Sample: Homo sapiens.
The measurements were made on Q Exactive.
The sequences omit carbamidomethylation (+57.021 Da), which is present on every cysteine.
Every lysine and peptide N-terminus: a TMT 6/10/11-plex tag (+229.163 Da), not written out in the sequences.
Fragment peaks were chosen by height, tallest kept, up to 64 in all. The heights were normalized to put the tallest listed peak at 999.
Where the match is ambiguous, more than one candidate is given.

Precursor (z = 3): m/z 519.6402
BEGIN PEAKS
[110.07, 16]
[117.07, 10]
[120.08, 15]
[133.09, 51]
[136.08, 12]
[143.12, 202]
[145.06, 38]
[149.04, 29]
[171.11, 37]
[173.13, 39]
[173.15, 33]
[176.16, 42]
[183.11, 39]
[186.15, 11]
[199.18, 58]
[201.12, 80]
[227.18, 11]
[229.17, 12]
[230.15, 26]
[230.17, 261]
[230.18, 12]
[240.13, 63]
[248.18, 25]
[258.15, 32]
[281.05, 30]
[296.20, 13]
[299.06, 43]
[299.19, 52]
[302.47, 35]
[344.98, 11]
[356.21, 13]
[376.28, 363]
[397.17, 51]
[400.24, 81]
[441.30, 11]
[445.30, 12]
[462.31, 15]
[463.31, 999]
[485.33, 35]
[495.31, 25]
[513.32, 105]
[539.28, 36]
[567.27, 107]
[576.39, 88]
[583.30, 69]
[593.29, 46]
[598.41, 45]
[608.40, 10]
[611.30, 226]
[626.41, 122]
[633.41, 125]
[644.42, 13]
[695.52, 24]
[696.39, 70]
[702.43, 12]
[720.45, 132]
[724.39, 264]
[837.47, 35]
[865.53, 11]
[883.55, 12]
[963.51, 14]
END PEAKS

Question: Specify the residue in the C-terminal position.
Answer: K (lysine).

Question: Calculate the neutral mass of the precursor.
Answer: The expression (m/z − 1.00728) × 3 evaluates to 1555.899 Da.

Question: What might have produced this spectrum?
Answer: S[Phospho]TIIISGISK
P(correct): 0.98

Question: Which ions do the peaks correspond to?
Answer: 117.07 -> internal SG-CO | 143.12 -> internal GI-CO | 145.06 -> internal SG | 171.11 -> internal GI | 173.13 -> internal IS-CO | 183.11 -> internal IS-H2O | 199.18 -> internal II-CO | 201.12 -> internal IS | 227.18 -> internal II | 230.17 -> whole tag | 240.13 -> internal ISG-H2O | 258.15 -> internal ISG | 376.28 -> y1 | 397.17 -> b1 | 400.24 -> b2-H3PO4 | 441.30 -> internal TIII | 445.30 -> y2-H2O | 463.31 -> y2 | 513.32 -> b3-H3PO4 | 576.39 -> y3 | 583.30 -> a3 | 593.29 -> b3-H2O | 611.30 -> b3 | 626.41 -> b4-H3PO4 | 633.41 -> y4 | 696.39 -> a4 | 702.43 -> y5-H2O | 720.45 -> y5 | 724.39 -> b4 | 837.47 -> b5 | 883.55 -> b7-H3PO4 | 963.51 -> b7-H2O

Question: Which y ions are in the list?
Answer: y1, y2, y3, y4 and y5.

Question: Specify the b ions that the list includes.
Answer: b1, b3, b4 and b5.